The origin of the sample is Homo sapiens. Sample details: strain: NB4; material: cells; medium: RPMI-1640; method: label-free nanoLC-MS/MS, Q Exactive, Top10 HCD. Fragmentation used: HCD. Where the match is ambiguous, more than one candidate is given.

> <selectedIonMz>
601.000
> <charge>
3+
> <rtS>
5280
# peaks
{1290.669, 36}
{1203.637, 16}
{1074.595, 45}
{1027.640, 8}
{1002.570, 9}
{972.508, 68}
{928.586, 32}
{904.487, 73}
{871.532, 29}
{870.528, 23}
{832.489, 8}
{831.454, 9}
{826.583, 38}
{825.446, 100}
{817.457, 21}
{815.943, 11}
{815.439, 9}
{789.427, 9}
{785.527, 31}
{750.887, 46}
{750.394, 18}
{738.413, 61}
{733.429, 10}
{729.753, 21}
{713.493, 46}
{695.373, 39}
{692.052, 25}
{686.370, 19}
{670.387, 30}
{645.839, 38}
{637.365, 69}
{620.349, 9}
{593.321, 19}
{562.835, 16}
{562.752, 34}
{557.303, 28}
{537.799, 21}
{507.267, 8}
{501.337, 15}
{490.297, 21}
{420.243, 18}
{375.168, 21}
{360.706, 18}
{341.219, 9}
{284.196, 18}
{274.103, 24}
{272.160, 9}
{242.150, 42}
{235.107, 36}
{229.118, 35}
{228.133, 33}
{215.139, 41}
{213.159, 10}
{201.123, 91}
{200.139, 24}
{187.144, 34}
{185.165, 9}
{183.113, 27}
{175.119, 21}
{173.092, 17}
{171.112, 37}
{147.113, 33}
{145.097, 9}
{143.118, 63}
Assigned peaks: 147.113: y1 +K; 420.243: y4 +SSV; 557.303: y5 +H; 670.387: y6 +L; 817.457: y7 +F; 904.487: y8 +S; 1074.595: y10 +GL; 537.799: y10++; 1203.637: y11 +E; 1290.669: y12 +S; 645.839: y12++; 695.373: y13++ +V; 815.943: y15++ +LQ; 171.112: b2 +GL; 284.196: b3 +L; 593.321: y11-H2O++; 686.370: y13-H2O++; 750.394: y14-H2O++; 750.887: y14-NH3++; 143.118: a2; 274.103: int SEG; 341.219: int LQV
Putative peptide: GLLQVSEGLSFLHSSVK, probability 0.99
Molecular formula: C81H133N21O25 | Monoisotopic mass: 1799.9781 Da | Matched intensity: 36% | Bonds covered: 12 of 16 | Organism: Homo sapiens | Observed mass: 1799.978 Da